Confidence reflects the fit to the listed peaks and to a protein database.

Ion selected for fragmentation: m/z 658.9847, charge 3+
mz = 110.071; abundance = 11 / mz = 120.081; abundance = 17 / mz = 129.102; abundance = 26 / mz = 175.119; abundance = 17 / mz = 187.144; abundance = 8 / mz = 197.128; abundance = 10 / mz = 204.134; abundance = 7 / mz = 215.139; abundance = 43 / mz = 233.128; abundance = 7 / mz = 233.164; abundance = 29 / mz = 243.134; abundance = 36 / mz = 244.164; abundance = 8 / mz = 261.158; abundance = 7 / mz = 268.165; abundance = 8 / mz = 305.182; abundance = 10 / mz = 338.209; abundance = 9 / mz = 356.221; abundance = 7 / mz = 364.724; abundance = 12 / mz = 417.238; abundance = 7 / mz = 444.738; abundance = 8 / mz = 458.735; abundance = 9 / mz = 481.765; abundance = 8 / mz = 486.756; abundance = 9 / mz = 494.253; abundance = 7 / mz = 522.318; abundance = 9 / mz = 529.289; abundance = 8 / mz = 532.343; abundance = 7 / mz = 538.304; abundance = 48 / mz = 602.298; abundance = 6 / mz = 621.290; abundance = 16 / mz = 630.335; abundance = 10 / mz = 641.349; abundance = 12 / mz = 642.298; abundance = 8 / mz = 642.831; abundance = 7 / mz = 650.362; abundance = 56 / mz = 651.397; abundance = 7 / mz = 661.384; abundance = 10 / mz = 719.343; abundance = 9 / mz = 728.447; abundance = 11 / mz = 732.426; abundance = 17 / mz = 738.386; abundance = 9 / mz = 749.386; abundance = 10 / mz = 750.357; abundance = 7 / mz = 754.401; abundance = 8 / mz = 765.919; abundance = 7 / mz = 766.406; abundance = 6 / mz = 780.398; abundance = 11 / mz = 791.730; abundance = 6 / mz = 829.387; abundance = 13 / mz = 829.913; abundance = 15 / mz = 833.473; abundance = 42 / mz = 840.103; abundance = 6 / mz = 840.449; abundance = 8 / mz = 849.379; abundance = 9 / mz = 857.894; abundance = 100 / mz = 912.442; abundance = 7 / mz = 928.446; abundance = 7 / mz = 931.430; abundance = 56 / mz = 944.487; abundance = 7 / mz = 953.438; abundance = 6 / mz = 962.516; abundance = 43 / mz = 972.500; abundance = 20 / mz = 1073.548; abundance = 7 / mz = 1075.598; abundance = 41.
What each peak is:
y1 +R 175.12
y5 651.40
y6 +C 754.40
y8 +CA 928.45
y14 2+ 829.39
y15 2+ +G 857.89
y16 2+ +F 931.43
y16 3+ 621.29
b2 +IF 261.16
y15-NH3 2+ 849.38
a2 233.16
imm F 120.08
Proposed peptides:
1. IFGPTRDMECACGKYKR, probability 90%
Mass error: +2.5 ppm
Share of listed intensity explained: 28%
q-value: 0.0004
Order taken from the database: P4-E9, C10-A11, G13-K16
Probably mixed in: EILETAEKVTGK (2+, m/z 659.37): y2 204.13, b2 243.13, y3 305.18, b3 356.22, y5 532.34, y6 661.38, y7 732.43, y8 833.47, y9 962.52, y10 1075.60

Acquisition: The sample was taken from Akkermansia muciniphila ATCC BAA-835. Experimental condition: strain: MucT (ATCC BAA-835); material: cells; medium: basal medium; treatment: vehicle control; time: 21 h. Proteins were proteolysed with trypsin. Mass spectrometer Orbitrap Exploris 480, fragmentation HCD.